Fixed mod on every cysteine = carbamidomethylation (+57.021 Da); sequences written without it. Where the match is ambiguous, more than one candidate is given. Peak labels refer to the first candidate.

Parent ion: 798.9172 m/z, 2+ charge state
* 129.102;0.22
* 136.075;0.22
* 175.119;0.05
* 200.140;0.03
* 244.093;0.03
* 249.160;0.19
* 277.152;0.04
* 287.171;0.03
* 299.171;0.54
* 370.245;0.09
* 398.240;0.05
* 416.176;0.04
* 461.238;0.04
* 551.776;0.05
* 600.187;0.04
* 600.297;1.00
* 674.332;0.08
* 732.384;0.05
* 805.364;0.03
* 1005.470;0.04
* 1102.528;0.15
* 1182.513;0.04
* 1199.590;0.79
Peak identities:
y1: 175.119
b3: 299.171
a4: 370.245
b4: 398.240
y10²⁺: 551.776
y11²⁺: 600.297
y6: 732.384
y10: 1102.528
y11: 1199.590
Peptide matches:
1. LGQVPPTGDELESVR - 90%
Calculated mass: 1595.8155 Da
Bonds covered: 5 of 14
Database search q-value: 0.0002
Protein match: Peptidase M16 (RAM_05845, A0A9R0NSA7)
Location: 356-370
Protein's organism: Amycolatopsis mediterranei
Stretches of unproven order: L1-Q3, P6-D9, E10-V14

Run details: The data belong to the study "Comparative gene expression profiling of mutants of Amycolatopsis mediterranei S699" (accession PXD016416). Biological source: Amycolatopsis mediterranei S699. Proteome profiling compares wild type Amycolatopsis mediterranei S699 with the mutant DCO#34, which produces 24-desmethylrifamycin B, at 42 h and 96 h of growth to study how rifamycin and its analog are made. A strain that does not produce the analog serves as negative control. The sample: material: cells. The digesting enzyme was trypsin. Instrument | Q Exactive.